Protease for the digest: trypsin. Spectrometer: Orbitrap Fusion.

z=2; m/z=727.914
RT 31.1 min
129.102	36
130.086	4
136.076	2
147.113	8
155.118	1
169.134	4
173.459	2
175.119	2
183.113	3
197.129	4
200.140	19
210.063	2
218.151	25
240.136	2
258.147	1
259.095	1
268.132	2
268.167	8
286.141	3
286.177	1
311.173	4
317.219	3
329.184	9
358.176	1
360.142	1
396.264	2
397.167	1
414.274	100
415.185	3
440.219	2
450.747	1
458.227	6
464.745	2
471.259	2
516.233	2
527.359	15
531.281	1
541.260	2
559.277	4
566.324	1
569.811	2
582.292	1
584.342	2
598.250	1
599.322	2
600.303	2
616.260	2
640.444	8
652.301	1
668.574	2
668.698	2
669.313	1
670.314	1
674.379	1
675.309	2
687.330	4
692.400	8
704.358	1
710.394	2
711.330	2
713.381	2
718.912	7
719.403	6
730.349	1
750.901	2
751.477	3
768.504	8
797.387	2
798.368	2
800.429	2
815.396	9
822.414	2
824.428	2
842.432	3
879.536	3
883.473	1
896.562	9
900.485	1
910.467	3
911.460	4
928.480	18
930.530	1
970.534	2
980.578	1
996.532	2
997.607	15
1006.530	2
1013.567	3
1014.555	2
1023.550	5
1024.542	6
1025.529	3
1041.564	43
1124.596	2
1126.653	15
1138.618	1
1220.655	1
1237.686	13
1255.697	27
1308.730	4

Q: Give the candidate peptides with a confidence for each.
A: AKEETQQIIPVAK
Estimated probability: 99%

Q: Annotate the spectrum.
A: 414.274: y4, 1041.564: b9, 129.102: y1-H2O, 1255.697: y11, 218.151: y2, 200.140: b2, 928.480: b8, 1126.653: y10, 527.359: y5, 997.607: y9, 1237.686: b11, 329.184: b3, 896.562: y8, 815.396: b7, 147.113: y1, 268.167: PVA internal, 692.400: y12 2+, 768.504: y7, 640.444: y6, 718.912: p-H2O 2+, 458.227: b4, 1024.542: b9-NH3, 719.403: p-NH3 2+, 1023.550: b9-H2O, 197.129: PV internal, 1308.730: b12, 130.086: y1-NH3, 311.173: b3-H2O, 687.330: b6, 911.460: b8-NH3, 559.277: b5, 169.134: PV-CO internal, 751.477: y7-NH3, 317.219: y3, 910.467: b8-H2O, 183.113: b2-NH3, 879.536: y8-NH3, 1025.529: b9-NH3 13C, 1013.567: a9, 798.368: b7-NH3, 240.136: KE-H2O internal, 471.259: TQQI internal, 464.745: b8 2+, 569.811: b10 2+, 396.264: y4-H2O, 797.387: b7-H2O, 541.260: b5-H2O, 440.219: b4-H2O, 1014.555: a9 13C, 670.314: b6-NH3, 358.176: TQQ internal, 900.485: a8, 1138.618: b10, 1220.655: b11-NH3, 531.281: a5, 360.142: EET internal, 259.095: EE internal, 258.147: KE internal, 980.578: y9-NH3

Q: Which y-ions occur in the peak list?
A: y1, y2, y3, y4, y5, y6, y7, y8, y9, y10, y11 and y12.

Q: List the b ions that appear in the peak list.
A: b2, b3, b4, b5, b6, b7, b8, b9, b10, b11 and b12.